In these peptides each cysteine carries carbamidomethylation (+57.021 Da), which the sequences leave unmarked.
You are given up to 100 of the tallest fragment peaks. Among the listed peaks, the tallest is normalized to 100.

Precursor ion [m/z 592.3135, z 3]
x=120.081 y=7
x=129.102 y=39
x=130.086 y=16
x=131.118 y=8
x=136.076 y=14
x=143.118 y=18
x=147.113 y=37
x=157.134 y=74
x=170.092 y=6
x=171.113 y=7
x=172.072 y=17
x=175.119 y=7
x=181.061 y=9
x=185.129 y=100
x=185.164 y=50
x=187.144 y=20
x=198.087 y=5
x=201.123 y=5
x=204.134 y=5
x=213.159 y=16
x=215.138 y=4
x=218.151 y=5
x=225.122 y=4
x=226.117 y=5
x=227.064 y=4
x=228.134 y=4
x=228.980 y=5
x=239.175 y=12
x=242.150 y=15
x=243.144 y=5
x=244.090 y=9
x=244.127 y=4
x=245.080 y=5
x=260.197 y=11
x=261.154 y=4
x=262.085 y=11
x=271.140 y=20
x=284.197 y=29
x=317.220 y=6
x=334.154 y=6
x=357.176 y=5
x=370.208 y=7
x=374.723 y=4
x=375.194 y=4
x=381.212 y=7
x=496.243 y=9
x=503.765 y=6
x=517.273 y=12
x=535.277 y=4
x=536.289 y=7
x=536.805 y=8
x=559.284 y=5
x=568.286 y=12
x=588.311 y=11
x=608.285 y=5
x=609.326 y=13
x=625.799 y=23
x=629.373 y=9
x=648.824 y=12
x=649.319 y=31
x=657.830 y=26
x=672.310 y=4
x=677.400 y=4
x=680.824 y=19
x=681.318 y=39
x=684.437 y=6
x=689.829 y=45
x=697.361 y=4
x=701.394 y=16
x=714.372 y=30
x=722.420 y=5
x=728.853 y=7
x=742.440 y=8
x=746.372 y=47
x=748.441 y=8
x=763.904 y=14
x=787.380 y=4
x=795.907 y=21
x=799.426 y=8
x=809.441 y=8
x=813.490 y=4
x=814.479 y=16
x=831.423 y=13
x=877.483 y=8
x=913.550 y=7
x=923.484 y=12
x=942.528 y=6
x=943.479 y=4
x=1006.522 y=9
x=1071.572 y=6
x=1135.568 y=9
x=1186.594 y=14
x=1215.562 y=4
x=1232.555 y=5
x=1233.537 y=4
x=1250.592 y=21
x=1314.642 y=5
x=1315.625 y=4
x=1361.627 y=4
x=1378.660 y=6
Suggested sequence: LAVIQDEEEAK[Methyl]AM[Oxidation]GIK - 90%
Theoretical neutral mass: 1773.9183 Da
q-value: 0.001
Precursor neutral mass: 1773.919 Da
Residues whose order the peaks leave open: K11-M13
Labelled peaks: 129.102 (y1-18), 130.086 (y1-17), 143.118 (int AV-28), 147.113 (y1), 157.134 (a2), 171.113 (int AV), 185.129 (b2), 185.164 (int VI-28), 213.159 (int VI), 242.150 (int IQ), 244.090 (int QD), 260.197 (y2), 284.197 (b3), 317.220 (y3), 357.176 (int IQD), 374.723 (y7^2), 503.765 (y9^2), 536.289 (y10-64^2), 559.284 (y10-18^2), 568.286 (y10^2), 625.799 (y11^2), 657.830 (y12-64^2), 677.400 (y6), 680.824 (y12-18^2), 681.318 (y12-17^2), 684.437 (y7-64), 689.829 (y12^2), 714.372 (y13-64^2), 746.372 (y13^2), 748.441 (y7), 763.904 (y14-64^2), 795.907 (y14^2), 799.426 (y15-64^2), 831.423 (y15^2), 877.483 (y8), 942.528 (y9-64), 1006.522 (y9), 1071.572 (y10-64), 1135.568 (y10), 1186.594 (y11-64), 1250.592 (y11), 1361.627 (y12-17), 1378.660 (y12)

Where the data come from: Experimental condition: organism: Metallosphaera javensis and Candidatus Micrarchaeota ARM-1; material: whole cells; treatment: co-culture with symbiont ARM-1. Protease for the digest: trypsin. Acquisition details: instrument Orbitrap Exploris 480, fragmentation HCD.